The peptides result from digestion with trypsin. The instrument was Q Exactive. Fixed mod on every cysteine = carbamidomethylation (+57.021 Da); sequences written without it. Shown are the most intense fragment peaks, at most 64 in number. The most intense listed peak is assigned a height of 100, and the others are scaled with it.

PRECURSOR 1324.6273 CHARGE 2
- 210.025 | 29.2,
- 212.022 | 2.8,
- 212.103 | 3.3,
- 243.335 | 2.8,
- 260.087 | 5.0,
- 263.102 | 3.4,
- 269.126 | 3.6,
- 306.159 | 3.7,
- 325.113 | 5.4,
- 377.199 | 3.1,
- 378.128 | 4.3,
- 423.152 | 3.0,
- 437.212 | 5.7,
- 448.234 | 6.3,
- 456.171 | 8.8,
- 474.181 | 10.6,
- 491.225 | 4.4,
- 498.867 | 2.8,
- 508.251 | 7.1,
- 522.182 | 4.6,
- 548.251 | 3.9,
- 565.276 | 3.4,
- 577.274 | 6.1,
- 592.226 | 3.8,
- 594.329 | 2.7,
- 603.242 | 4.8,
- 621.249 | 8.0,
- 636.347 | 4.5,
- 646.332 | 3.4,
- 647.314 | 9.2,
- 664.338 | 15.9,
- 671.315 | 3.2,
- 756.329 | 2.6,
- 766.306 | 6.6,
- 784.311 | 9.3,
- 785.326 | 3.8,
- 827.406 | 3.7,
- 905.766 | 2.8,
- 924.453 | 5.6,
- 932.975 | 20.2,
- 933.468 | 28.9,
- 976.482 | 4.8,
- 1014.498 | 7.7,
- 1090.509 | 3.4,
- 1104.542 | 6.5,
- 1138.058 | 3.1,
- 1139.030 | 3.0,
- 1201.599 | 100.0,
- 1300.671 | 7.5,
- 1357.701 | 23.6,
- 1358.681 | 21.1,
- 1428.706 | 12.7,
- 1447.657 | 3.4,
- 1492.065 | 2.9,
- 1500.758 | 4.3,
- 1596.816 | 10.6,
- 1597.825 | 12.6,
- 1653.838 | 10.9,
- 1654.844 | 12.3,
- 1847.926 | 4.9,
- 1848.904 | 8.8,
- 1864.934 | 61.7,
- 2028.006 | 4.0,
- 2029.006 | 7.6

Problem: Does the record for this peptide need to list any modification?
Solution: Nope.

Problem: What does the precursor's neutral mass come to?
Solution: The value is 2647.240 Da, the product of (m/z − 1.00728) and 2.

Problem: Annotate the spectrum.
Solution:
* 306.159 = y2 +MR
* 377.199 = y3 +A
* 448.234 = y4 +A
* 577.274 = y5 +E
* 976.482 = y9
* 1104.542 = y11 +GA
* 1201.599 = y12 +P
* 1300.671 = y13 +V
* 1357.701 = y14 +G
* 1428.706 = y15 +A
* 1596.816 = y17 +PA
* 1653.838 = y18 +G
* 827.406 = y18(2+)
* 1864.934 = y20 +PN
* 932.975 = y20(2+)
* 2028.006 = y21 +Y
* 1014.498 = y21(2+)
* 260.087 = b3 +SGD
* 474.181 = b5 +VD
* 621.249 = b6 +F
* 784.311 = b7 +Y
* 1447.657 = b15
* 1847.926 = y20-NH3
* 924.453 = y20-NH3(2+)
* 456.171 = b5-H2O
* 603.242 = b6-H2O
* 766.306 = b7-H2O
* 212.103 = int(PN)
* 263.102 = int(DF)
* 269.126 = int(PNG)
* 437.212 = int(PNGPA)
* 508.251 = int(PNGPAA)
* 1597.825 = y17+i
* 1654.844 = y18+i
* 2029.006 = y21+i

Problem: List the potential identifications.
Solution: SGDVDFYPNGPAAGVPGASNVVEAAMR [confident, 99%]

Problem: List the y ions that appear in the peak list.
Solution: y2, y3, y4, y5, y9, y11, y12, y13, y14, y15, y17, y18, y20 and y21.

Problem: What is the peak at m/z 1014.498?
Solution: The identity of the m/z 1014.498 peak is y21(2+): the last 21 residues (YPNGPAAGVPGASNVVEAAMR), charge 2+.